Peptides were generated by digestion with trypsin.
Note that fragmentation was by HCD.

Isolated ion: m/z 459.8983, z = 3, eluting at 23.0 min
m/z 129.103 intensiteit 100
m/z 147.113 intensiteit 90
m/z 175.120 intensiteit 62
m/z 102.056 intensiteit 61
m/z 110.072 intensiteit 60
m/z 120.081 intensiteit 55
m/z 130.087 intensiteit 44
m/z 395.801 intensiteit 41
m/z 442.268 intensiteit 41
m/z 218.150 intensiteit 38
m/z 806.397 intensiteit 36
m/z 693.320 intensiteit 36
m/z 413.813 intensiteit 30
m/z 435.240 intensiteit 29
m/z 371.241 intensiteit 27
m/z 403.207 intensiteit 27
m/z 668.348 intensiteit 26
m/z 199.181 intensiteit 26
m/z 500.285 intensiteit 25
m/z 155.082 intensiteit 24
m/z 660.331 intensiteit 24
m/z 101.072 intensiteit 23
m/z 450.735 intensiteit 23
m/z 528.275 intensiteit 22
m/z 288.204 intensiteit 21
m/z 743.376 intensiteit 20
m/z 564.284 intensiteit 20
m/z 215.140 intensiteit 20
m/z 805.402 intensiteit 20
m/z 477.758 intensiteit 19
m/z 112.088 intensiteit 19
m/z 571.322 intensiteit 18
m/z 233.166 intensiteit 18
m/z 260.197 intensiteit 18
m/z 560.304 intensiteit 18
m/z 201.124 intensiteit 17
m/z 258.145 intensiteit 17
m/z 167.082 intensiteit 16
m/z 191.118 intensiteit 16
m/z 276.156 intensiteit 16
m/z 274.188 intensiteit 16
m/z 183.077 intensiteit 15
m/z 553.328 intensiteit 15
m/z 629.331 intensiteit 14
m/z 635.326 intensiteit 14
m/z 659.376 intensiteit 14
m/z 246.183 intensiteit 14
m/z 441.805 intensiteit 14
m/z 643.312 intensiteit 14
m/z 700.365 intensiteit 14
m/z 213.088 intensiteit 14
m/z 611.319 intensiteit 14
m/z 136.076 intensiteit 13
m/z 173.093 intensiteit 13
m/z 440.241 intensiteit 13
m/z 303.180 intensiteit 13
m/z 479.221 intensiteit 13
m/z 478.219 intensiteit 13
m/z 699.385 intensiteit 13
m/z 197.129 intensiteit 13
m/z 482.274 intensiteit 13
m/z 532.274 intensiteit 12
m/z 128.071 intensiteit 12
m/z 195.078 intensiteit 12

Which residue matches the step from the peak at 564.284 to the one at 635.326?
The spacing of 71.042 matches alanine (A), whose residue mass is 71.037.

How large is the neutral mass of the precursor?
Neutral mass = 3 × (m/z − 1.00728) = 1376.673 Da.

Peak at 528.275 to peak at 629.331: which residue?
Peak-to-peak difference 101.056; matches threonine (T), residue mass 101.048.

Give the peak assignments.
y1 +R (175.120); y2 +L (288.204); y3 +M[Oxidation] (435.240); y4 +E (564.284); y5 +A (635.326); b4 (528.275); b5 +T (629.331); b6 +N (743.376); y5-CH4SO (571.322); b3-H2O^2+ (191.118); b5-H2O (611.319); a3 (371.241); a4 (500.285); imm(E) (102.056); imm(R-NH3) (112.088)

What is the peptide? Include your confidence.
1. LREETNAEM[Oxidation]LR (confidence 0.99)

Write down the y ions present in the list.
y1, y2, y3, y4 and y5.

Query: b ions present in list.
b4, b5 and b6.

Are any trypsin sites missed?
1; cleavage was missed after R2.